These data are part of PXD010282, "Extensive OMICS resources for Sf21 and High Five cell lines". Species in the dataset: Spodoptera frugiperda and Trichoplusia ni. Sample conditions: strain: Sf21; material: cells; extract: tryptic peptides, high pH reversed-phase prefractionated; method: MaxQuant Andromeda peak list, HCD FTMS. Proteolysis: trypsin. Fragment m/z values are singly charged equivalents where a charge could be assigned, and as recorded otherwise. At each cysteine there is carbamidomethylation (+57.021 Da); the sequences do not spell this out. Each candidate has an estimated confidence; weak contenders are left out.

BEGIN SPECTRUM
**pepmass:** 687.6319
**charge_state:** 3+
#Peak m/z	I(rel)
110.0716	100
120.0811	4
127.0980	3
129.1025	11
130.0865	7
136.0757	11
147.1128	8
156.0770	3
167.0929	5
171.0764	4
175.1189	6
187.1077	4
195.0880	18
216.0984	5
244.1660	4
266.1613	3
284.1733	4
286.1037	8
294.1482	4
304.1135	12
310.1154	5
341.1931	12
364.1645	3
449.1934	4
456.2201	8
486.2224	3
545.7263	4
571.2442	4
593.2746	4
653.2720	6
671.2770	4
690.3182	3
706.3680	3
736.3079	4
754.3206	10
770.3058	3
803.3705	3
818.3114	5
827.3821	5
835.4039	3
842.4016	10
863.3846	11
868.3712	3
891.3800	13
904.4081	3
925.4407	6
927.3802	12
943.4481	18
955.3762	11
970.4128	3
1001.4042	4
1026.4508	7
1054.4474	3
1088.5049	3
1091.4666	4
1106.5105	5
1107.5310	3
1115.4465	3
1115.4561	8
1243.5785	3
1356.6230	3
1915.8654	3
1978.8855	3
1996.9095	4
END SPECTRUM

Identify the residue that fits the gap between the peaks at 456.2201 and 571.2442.
The separation is 115.0241, consistent with aspartate (D) at residue mass 115.0269.

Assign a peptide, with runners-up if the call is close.
HGDM(+15.99)LTM(+15.99)HYTGTLDDGHK
Conf.: near certain, 99%
Next best: n/a

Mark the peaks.
110.07 is immonium H, 195.09 is b2, 943.45 is y9, 891.38 is b8-CH4SO, 927.38 is a8, 341.19 is y3, 136.08 is immonium Y, 129.10 is y1-H2O, 955.38 is b8, 754.32 is b7-CH4SO, 842.40 is y8, 147.11 is y1, 456.22 is y4, 130.09 is y1-NH3, 653.27 is b6-H2O, 925.44 is y9-H2O, 310.12 is b3, 1106.51 is y10, 818.31 is b7, 167.09 is a2, 571.24 is y5, 284.17 is y2, 671.28 is b6, 266.16 is y2-H2O, 1088.50 is y10-H2O, 1054.45 is b9-CH4SO, 1243.58 is y11

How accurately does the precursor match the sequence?
The deviation from the calculated m/z of 687.6315 is +0.5 ppm.

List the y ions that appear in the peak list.
y1, y2, y3, y4, y5, y8, y9, y10 and y11.

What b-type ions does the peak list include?
b2, b3, b6, b7 and b8.